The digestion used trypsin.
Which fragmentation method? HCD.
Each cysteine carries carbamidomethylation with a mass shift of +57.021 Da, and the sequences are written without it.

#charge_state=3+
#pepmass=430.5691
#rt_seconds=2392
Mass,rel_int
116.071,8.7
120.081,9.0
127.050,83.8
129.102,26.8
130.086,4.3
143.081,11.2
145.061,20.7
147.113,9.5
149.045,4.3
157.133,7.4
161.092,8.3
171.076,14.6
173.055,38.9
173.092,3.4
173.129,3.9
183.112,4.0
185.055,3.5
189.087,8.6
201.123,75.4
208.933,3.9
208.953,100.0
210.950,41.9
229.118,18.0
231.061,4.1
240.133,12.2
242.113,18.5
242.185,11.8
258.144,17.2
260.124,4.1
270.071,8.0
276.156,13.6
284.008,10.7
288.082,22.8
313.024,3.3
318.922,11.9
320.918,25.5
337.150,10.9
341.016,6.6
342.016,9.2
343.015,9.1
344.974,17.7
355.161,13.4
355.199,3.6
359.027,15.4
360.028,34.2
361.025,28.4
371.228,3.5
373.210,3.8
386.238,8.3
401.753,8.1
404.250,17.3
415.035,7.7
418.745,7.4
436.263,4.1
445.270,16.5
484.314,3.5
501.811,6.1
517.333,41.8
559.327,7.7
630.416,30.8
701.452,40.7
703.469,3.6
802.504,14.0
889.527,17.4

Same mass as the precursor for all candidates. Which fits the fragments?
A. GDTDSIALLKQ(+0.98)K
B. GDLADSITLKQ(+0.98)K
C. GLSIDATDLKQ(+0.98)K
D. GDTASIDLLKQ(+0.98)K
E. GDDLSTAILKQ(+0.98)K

Answer E: GDDLSTAILKQ(+0.98)K. Matched fragment ions of the b and y series: 8 for A, 6 for B, 6 for C, 7 for D and 14 for E.

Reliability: high, 99%
Peak assignments:
| m/z | ion |
|---|---|
| 147.113 | y1 |
| 276.156 | y2 |
| 404.250 | y3 |
| 517.333 | y4 |
| 630.416 | y5 |
| 701.452 | y6 |
| 802.504 | y7 |
| 401.753 | y7++ |
| 889.527 | y8 |
| 445.270 | y8++ |
| 501.811 | y9++ |
| 559.327 | y10++ |
| 173.055 | b2 |
| 288.082 | b3 |
| 129.102 | y1-H2O |
| 130.086 | y1-NH3 |
| 258.144 | y2-H2O |
| 386.238 | y3-H2O |
| 436.263 | y8-H2O++ |
| 270.071 | b3-H2O |
| 145.061 | a2 |
| 242.113 | int(STA-H2O) |
| 260.124 | int(STA) |
| 371.228 | int(LKQ(+0.98)) |
| 373.210 | int(LSTA) |
| 484.314 | int(ILKQ(+0.98)) |